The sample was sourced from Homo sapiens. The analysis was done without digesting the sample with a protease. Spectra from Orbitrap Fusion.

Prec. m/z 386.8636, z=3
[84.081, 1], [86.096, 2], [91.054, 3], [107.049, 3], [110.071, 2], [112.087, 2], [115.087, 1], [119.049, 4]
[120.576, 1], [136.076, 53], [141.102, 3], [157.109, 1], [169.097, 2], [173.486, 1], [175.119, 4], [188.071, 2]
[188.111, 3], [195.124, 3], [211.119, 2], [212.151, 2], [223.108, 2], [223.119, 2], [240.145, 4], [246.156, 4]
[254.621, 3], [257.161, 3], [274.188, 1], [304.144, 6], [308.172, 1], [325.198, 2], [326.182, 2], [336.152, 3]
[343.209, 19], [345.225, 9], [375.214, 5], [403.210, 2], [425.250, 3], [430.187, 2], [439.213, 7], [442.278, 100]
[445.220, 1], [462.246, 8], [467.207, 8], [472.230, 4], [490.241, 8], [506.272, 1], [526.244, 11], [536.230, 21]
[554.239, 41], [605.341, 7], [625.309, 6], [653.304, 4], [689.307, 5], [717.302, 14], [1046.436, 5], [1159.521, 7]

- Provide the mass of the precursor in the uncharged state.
  Evaluating 3 × (m/z − 1.00728) gives 1157.569 Da.

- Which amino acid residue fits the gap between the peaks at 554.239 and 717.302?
  The interval measures 163.063 and matches tyrosine (Y), residue mass 163.063.

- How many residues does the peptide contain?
  The peptide has 9 residues.

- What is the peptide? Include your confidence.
  #1 RM(ox)YSYPARV	almost certain, 99%

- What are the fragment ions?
  442.28,y4
136.08,imm. Y
554.24,b4
536.23,b4-H2O
717.30,b5
526.24,a4
345.23,y3
467.21,b3
490.24,b4-CH4SO
439.21,a3
605.34,y5
304.14,b2
689.31,a5
240.15,b2-CH4SO
653.30,b5-CH4SO
425.25,y4-NH3
141.10,int. PA-CO
257.16,y2-NH3
112.09,imm. R-NH3
325.20,int. PAR
403.21,b3-CH4SO
169.10,int. PA
274.19,y2

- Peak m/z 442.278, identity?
  m/z 442.278 is due to y4, that is, the last 4 residues (PARV), charge 1+.